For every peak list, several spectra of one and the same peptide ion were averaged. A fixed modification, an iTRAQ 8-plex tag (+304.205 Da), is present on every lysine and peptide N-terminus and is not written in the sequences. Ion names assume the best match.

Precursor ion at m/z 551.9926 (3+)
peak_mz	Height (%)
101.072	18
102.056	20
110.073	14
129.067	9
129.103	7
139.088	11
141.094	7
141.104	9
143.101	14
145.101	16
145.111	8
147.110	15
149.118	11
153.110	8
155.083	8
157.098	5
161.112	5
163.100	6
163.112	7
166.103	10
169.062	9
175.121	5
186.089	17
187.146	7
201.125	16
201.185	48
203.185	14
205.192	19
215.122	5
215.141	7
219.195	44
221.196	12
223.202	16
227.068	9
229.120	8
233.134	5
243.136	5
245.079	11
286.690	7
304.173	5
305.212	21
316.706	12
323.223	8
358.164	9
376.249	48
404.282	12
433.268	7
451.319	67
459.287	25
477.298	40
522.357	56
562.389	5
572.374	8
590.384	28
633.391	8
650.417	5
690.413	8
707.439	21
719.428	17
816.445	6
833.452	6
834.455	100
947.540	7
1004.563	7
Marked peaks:
451.319 → y1
522.357 → y2
650.417 → y3
707.439 → y4
376.249 → b1
477.298 → b2
590.384 → b3
719.428 → b4
834.455 → b5
947.540 → b6
1004.563 → b7
633.391 → y3-NH3
690.413 → y4-NH3
459.287 → b2-H2O
572.374 → b3-H2O
816.445 → b5-H2O
562.389 → a3
186.089 → int GQ
187.146 → int TL-CO
201.125 → int DL-CO
215.141 → int TL
227.068 → int ED-H2O
229.120 → int DL
243.136 → int LE
245.079 → int ED
358.164 → int LED
101.072 → immonium Q
102.056 → immonium E
305.212 → whole tag
Shortlist:
  ATLEDLGQAK 99%
Matched intensity: 60%
Source protein: Chaperonin GroEL (groEL, P0A6F5)
Protein positions: 312-321
Protein's organism: Escherichia coli
Order not fixed by the main ion series: none

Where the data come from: This sample is of Escherichia coli origin. The data were collected using HCD fragmentation.